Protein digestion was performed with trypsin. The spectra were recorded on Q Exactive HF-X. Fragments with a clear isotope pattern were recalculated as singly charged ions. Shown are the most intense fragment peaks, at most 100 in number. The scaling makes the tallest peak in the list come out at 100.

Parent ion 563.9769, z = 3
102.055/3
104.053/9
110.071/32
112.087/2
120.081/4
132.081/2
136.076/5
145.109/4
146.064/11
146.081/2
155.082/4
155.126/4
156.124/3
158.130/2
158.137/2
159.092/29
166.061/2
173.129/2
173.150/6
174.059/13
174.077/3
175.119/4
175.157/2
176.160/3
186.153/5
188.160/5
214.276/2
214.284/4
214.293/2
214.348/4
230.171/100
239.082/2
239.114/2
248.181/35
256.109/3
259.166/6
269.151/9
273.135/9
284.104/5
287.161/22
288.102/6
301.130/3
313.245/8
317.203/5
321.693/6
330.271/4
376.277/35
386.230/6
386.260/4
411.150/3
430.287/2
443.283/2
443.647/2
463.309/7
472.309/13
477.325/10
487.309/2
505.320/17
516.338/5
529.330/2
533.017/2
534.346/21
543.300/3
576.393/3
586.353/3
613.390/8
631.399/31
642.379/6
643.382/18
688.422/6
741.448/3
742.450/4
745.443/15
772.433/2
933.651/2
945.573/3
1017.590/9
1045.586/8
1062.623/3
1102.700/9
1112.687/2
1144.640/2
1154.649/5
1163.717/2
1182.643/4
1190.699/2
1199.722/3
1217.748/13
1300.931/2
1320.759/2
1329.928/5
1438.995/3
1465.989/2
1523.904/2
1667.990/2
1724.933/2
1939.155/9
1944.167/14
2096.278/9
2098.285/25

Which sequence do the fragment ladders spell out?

Neutral mass 1688.909 Da (precursor m/z 563.9769, 3+).

Here is the y series, read from the C-terminus and starting from water plus a proton (19.018):
y1 376.277: +357.259 = K(+229.16)
y2 477.325: +101.048 = T
y3 534.346: +57.021 = G
y4 631.399: +97.053 = P
y5 688.422: +57.023 = G
y6 745.443: +57.021 = G
y7 1102.700: +357.257 = K(+229.16)
Last y ion to MH+: 587.22 = a gap, left open

b series, read from the N-terminus, starting from a proton (1.007):
b1 174.059: +173.052 = M with the terminal +42.01
b2 288.102: +114.043 = N

The complement of y 1102.700 lies 300.12 from b 288.102: a gap consistent with H + Y, or N + W

Putting the steps together: [Acetyl]-MN<300.12>K[TMT6plex]GGPGTK[TMT6plex]. This is not a full sequence.

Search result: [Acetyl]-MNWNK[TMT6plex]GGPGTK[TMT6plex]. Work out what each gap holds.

300.12 = WN (calculated 300.122)
The peptide's calculated mass is 1688.907 Da.

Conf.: 99%
Explained peaks: 104.053 = imm M, 146.064 = a(1), 159.092 = imm W, 174.059 = b(1), 230.171 = cleaved tag, 259.166 = y(3)-NH3++, 288.102 = b(2), 376.277 = y(1), 472.309 = int(K[TMT6plex]GG), 477.325 = y(2), 516.338 = y(3)-H2O, 529.330 = int(NK[TMT6plex]G), 534.346 = y(3), 586.353 = int(NK[TMT6plex]GG), 613.390 = y(4)-H2O, 631.399 = y(4), 688.422 = y(5), 745.443 = y(6), 772.433 = int(NWNK[TMT6plex]), 1102.700 = y(7), 1199.722 = y(8)-NH3